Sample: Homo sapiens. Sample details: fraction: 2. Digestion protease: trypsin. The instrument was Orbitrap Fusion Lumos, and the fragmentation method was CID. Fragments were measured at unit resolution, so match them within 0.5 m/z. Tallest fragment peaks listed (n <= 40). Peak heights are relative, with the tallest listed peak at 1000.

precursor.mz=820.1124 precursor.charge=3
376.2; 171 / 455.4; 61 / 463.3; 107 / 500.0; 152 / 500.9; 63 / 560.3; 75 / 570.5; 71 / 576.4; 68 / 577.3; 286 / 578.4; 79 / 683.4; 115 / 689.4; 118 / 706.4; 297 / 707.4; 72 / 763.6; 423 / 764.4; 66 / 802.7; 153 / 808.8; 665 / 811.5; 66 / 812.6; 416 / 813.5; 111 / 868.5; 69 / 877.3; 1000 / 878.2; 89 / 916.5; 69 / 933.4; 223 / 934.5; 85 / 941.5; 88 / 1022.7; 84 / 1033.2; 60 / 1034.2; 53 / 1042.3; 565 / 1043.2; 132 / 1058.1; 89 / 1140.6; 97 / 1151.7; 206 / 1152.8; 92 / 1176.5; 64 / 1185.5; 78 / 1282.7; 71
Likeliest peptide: [TMT6plex]-QLVLEPLEMNENLENSK[TMT6plex]
Certainty: 99%
Other contenders: none
Modified residues: a TMT 6/10/11-plex tag on the N-terminus and a TMT 6/10/11-plex tag on K17
Calculated mass: 2457.3191 Da
Source protein: FYVE, RhoGEF and PH domain-containing protein 6 (FGD6, Q6ZV73)
Position in protein: 130-146
Protein's organism: Homo sapiens
Neutral mass: 2457.315 Da
Explained peaks:
376.2	y1
463.3	y2
577.3	y3
706.4	y4
933.4	y6
1176.5	y8
570.5	b3
683.4	b4
812.6	b5
455.4	b6²⁺
1022.7	b7
1151.7	b8
576.4	b8²⁺
1282.7	b9
763.6	b11²⁺
877.3	b13²⁺
941.5	b14²⁺
1042.3	b16²⁺
560.3	y3-NH3
689.4	y4-NH3
916.5	y6-NH3
811.5	b12-H2O²⁺
1033.2	b16-H2O²⁺
578.4	y3 M+1
707.4	y4 M+1
813.5	b5 M+1
934.5	y6 M+1
1152.8	b8 M+1